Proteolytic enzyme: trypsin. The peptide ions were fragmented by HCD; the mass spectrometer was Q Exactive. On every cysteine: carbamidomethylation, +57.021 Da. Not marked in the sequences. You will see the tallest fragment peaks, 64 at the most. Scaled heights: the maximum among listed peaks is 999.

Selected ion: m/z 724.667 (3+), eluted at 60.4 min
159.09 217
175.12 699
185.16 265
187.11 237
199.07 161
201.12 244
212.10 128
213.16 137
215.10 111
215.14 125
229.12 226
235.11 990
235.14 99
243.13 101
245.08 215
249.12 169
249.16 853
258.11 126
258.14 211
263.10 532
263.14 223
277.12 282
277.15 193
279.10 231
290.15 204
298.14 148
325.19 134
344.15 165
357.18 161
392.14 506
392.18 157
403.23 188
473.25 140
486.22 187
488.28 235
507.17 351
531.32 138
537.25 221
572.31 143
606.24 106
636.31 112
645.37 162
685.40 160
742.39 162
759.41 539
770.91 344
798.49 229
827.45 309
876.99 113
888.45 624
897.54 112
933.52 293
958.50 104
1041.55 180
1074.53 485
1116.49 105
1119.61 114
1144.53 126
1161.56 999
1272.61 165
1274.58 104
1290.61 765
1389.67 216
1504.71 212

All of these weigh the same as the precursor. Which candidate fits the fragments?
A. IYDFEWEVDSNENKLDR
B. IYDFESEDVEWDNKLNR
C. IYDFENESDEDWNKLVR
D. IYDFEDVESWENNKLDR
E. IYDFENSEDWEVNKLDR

Pick D, IYDFEDVESWENNKLDR. How many b and y ions does each candidate match? 9 for A, 7 for B, 4 for C, 14 for D and 8 for E.

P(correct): 0.99
Marked peaks:
| m/z | ion |
|---|---|
| 1161.56 | y9 |
| 235.11 | int DF-CO |
| 249.16 | a2 |
| 1290.61 | y10 |
| 175.12 | y1 |
| 888.45 | y7 |
| 759.41 | y6 |
| 263.10 | int DF |
| 1074.53 | y8 |
| 507.17 | int DFED |
| 277.12 | int FE |
| 201.12 | int VE-CO |
| 187.11 | int DV-CO |
| 279.10 | int YD |
| 229.12 | int VE |
| 159.09 | immonium W |
| 1389.67 | y11 |
| 245.08 | int ED |
| 1504.71 | y12 |
| 290.15 | y2 |
| 277.15 | b2 |
| 403.23 | y3 |
| 249.12 | int FE-CO |
| 1272.61 | y10-H2O |
| 344.15 | int EDV |
| 742.39 | y6-NH3 |
| 645.37 | y5 |
| 392.18 | b3 |
| 531.32 | y4 |
| 1144.53 | y9-NH3 |
| 215.10 | int DV |